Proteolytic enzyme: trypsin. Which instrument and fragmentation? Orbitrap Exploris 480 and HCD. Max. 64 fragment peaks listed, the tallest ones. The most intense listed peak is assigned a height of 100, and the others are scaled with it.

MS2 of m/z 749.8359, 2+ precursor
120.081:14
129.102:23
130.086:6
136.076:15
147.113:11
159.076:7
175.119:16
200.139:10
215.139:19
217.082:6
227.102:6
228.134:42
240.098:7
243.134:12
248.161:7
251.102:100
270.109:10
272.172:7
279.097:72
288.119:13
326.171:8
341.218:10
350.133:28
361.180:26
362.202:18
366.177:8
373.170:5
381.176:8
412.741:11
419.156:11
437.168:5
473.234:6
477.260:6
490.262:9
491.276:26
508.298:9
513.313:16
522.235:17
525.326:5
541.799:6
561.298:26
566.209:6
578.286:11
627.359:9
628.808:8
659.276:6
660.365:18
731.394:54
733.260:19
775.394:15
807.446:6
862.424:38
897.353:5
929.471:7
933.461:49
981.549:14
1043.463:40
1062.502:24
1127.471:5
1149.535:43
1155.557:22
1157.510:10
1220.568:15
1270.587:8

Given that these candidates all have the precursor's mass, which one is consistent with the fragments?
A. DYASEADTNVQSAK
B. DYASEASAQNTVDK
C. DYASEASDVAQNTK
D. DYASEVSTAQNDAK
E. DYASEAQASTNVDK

C

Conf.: near certain, 99%
Identified fragments:
a(2)+	251.102
b(2)+	279.097
y(9)+	933.461
y(11)+	1149.535
y(8)+	862.424
b(3)+	350.133
y(5)+	561.298
y(10)+	1062.502
y(1)-H2O+	129.102
y(3)+	362.202
y(6)+	660.365
imm. Y	136.076
y(12)+	1220.568
y(7)+	775.394
int(ASE)	288.119
y(1)+	147.113
b(4)-H2O+	419.156
int(ASE-H2O)	270.109
y(4)+	490.262
y(2)+	248.161
int(AS)	159.076
int(SE)	217.082
b(5)+	566.209
y(1)-NH3+	130.086
y(4)-NH3+	473.234
b(4)+	437.168
int(ASDV)	373.170